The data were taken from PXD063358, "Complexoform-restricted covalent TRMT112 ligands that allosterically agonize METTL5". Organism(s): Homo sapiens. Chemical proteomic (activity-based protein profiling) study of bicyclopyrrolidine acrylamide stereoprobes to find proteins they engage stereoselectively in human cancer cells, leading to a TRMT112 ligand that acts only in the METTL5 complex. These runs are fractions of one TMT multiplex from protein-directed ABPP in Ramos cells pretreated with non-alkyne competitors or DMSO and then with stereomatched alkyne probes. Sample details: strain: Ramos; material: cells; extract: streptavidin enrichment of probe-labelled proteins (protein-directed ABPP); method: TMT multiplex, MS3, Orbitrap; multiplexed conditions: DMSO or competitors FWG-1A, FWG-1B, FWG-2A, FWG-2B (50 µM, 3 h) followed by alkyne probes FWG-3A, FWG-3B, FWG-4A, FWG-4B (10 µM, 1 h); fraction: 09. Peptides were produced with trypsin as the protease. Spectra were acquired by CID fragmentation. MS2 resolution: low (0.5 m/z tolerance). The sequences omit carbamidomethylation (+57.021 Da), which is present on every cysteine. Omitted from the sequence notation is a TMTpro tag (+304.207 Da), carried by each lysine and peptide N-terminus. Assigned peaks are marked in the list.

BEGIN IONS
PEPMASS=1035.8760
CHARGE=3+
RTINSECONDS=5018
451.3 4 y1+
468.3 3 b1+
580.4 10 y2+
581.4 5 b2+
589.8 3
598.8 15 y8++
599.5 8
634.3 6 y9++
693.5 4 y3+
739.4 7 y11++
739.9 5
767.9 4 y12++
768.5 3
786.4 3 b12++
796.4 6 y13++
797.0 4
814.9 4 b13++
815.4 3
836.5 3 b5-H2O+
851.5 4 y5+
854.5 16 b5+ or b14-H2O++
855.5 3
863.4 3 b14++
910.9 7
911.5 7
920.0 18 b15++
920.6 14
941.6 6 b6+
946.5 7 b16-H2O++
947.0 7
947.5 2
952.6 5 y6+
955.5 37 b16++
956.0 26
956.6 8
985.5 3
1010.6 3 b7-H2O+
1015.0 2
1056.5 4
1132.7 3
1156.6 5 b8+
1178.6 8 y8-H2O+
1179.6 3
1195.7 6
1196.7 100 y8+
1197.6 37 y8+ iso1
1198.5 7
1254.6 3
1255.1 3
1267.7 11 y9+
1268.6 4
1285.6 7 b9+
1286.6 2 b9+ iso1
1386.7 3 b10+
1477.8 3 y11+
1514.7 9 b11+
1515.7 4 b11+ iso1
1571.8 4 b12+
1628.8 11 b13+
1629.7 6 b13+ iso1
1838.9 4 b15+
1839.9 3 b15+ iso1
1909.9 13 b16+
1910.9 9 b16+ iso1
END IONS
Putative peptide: YLSSVSSQETQGGPLAPM[+15.9949]TGTIEK
Confidence in the match: almost certain, 99%
PTMs: oxidation on M18
Calculated mass: 3104.6197 Da
Cleavages seen: 17 of 23
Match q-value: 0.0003
Protein: Methylcrotonoyl-CoA carboxylase subunit alpha, mitochondrial (MCCC1, Q96RQ3)
Neutral mass: 3104.606 Da